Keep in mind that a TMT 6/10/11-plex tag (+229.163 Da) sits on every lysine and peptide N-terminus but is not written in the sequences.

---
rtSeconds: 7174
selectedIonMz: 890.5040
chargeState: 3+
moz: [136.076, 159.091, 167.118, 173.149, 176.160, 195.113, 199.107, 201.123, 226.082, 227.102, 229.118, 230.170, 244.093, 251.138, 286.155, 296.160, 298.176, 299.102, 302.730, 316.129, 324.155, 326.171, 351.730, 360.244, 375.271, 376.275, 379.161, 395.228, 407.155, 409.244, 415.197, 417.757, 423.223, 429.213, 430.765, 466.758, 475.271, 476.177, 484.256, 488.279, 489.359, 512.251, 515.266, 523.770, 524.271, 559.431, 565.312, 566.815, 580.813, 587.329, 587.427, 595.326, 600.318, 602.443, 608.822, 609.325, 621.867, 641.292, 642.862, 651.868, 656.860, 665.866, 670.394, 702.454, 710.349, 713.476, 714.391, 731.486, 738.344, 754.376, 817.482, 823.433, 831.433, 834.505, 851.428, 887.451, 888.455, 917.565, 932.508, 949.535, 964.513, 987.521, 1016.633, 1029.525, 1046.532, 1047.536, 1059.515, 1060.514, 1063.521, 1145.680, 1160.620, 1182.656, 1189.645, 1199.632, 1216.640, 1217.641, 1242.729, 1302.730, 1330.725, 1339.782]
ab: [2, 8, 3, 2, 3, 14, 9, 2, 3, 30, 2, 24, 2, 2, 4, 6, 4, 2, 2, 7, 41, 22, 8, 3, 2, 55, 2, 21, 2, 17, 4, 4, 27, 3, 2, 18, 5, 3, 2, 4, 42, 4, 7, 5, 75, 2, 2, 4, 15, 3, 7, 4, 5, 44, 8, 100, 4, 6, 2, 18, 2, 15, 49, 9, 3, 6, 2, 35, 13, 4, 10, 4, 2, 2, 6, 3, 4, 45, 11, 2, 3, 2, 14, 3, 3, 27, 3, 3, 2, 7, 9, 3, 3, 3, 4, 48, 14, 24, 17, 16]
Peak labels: y1 +K (376.275) | y2 +L (489.359) | y3 +L (602.443) | y4 +E (731.486) | y5 +W (917.565) | y6 +V (1016.633) | y7 +E (1145.680) | y8 +P (1242.729) | y8(2+) (621.867) | y9 +P (1339.782) | y9(2+) (670.394) | b1 +K (587.427) | b2 +D (702.454) | b2(2+) (351.730) | b3 +D (817.482) | b3(2+) (409.244) | b4 +D (932.508) | b4(2+) (466.758) | b5 +D (1047.536) | b5(2+) (524.271) | b6 +L (1160.620) | b6(2+) (580.813) | b7 +G (1217.641) | b7(2+) (609.325) | b8 +I (1330.725) | b8(2+) (665.866) | b9(2+) +P (714.391) | y4-H2O (713.476) | b5-H2O (1029.525) | b5-H2O(2+) (515.266) | b7-H2O (1199.632) | b7-H2O(2+) (600.318) | b8-H2O(2+) (656.860) | a1 (559.431) | a7 (1189.645) | a8 (1302.730) | PP-CO internal (167.118) | PP internal (195.113) | PE-CO internal (199.107) | DL-CO internal (201.123) | PE internal (227.102) | DL internal (229.118) | VW internal (286.155) | WE internal (316.129) | PPE internal (324.155) | PEV internal (326.171) | EVW internal (415.197) | PPEV internal (423.223) | WEL internal (429.213) | PEVW internal (512.251) | PEVWE internal (641.292) | PPEVWE internal (738.344) | PEVWEL internal (754.376) | imm. W (159.091) | whole tag (230.170)
Rank 1: KDDDDLGIPPEVWELLK
Conf.: 99%
Mods: only the fixed ones
Molecular formula: C114[13C]12H200N23[15N]3O36
Monoisotopic mass: 2668.4932 Da
Matched intensity: 85%
Cleavages seen: 16 of 16
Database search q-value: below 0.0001
Observed mass: 2668.490 Da
Order taken from the database: none

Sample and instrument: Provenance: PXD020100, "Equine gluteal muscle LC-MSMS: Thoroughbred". Origin (species): Equus caballus. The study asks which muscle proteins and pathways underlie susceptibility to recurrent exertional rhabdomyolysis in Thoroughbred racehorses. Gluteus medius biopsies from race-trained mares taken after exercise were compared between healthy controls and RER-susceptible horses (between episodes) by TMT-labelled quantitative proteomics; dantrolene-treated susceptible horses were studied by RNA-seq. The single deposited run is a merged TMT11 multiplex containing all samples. Recorded for this sample: strain: Thoroughbred; material: gluteus medius muscle; mixed groups: 5 RER-susceptible and 5 control horses in one TMT11 multiplex. enzyme=trypsin. Spectrometer: Q Exactive HF.